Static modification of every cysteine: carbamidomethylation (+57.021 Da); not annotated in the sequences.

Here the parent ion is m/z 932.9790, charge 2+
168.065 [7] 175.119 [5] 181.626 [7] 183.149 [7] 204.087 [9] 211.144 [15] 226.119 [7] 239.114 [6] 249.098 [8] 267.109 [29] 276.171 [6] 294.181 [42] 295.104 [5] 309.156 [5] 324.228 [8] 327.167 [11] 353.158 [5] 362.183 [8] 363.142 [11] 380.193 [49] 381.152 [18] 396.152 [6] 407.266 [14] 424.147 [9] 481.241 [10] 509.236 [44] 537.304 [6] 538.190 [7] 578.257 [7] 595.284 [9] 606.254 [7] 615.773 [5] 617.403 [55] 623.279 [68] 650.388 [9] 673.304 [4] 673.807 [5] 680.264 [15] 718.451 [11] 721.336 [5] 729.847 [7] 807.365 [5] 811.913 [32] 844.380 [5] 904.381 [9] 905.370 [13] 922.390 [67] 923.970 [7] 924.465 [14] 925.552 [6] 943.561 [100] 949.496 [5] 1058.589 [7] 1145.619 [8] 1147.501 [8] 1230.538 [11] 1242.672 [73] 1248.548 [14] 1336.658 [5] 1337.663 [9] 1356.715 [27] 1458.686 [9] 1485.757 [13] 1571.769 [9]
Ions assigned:
mz,ion
294.181,y2 +FK
407.266,y3 +I
617.403,y5 +PL
718.451,y6 +T
943.561,y8 +PQ
1058.589,y9 +D
1145.619,y10 +S
1242.672,y11 +P
1356.715,y12 +N
1485.757,y13 +E
811.913,y14++ +H
380.193,b3 +LEH
509.236,b4 +E
623.279,b5 +N
807.365,b7 +PS
922.390,b8 +D
1147.501,b10 +PQ
1248.548,b11 +T
673.304,b12++ +P
1458.686,b13 +L
729.847,b13++
1571.769,b14 +I
276.171,y2-H2O
925.552,y8-H2O
362.183,b3-H2O
606.254,b5-NH3
904.381,b8-H2O
905.370,b8-NH3
1230.538,b11-H2O
615.773,b11-H2O++
721.336,b13-NH3++
481.241,a4
595.284,a5
923.970,parent-H2O++
924.465,parent-NH3++
183.149,int PL-CO
211.144,int PL
226.119,int PQ
239.114,int EH-CO
249.098,int EH-H2O
267.109,int EH
309.156,int PQT-H2O
324.228,int PLI
327.167,int PQT
363.142,int HEN-H2O
381.152,int HEN
396.152,int EHE
537.304,int PQTPL
650.388,int PQTPLI
673.807,b12++ isotope
Peptide: LEHENPSDPQTPLIFK (99%)
PTMs: none
Precursor mass error: +3.6 ppm
Intensity explained: 90%
Backbone bonds with an ion: 12 of 15
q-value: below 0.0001
Residues the ladder does not order: L1-E2, P9-Q10, F15-K16

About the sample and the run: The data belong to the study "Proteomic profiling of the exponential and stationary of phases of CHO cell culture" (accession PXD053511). Organism of origin: Cricetulus griseus. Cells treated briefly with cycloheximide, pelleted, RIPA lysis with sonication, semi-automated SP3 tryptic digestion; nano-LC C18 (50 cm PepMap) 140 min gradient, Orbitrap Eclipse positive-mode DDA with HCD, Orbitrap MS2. Sample conditions: strain: CHO-K1GS (non-antibody producing); material: cell pellet; medium: CD FortiCHO with 4 mM L-glutamine; treatment: cycloheximide before harvest; dose: 100 µg/ml for 5 min; time: 96 h (exponential phase). Proteolysis: trypsin. Note that the data were acquired on Orbitrap Eclipse with HCD fragmentation.